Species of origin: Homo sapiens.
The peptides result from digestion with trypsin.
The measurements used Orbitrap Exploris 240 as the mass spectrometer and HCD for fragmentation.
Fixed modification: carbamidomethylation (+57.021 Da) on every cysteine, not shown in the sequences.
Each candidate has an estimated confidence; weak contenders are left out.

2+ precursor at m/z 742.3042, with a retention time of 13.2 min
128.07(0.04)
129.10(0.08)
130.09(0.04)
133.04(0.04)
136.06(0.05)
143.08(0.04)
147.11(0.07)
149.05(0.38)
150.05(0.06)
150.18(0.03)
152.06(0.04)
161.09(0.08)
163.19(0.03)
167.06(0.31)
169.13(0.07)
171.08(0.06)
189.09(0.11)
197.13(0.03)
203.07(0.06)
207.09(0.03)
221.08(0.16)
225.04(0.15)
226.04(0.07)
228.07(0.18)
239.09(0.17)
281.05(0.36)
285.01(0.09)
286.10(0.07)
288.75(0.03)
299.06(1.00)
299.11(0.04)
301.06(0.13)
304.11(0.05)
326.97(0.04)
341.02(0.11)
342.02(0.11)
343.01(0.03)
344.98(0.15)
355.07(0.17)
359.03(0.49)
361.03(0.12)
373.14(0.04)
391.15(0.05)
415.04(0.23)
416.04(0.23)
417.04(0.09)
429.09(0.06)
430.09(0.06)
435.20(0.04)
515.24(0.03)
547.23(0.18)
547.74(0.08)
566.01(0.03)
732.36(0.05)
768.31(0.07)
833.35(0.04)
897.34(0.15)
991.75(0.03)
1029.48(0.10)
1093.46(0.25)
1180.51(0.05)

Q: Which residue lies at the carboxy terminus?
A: K, that is, lysine.

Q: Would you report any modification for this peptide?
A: Yes. What should be reported: oxidation on M9.

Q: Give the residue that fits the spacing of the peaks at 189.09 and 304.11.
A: They sit 115.02 apart, and that matches aspartate (D) (residue mass 115.03).

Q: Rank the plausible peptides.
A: STDSPVECM[Oxidation]GQEK 0.99

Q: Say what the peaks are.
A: 1093.46: y(9); 547.23: y(9)^2+; 897.34: y(7); 189.09: b(2); 1029.48: y(9)-CH4SO; 161.09: a(2); 129.10: y(1)-H2O; 286.10: b(3)-H2O; 147.11: y(1); 768.31: y(6); 171.08: b(2)-H2O; 304.11: b(3); 1180.51: y(10); 391.15: b(4); 833.35: y(7)-CH4SO; 133.04: C(cam) immonium; 373.14: b(4)-H2O; 130.09: y(1)-NH3

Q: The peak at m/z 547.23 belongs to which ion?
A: m/z 547.23 corresponds to y(9)^2+, i.e. the last 9 residues (PVECMGQEK), charge 2+.

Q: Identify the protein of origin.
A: Tissue factor (F3, P13726), residues 234 to 246.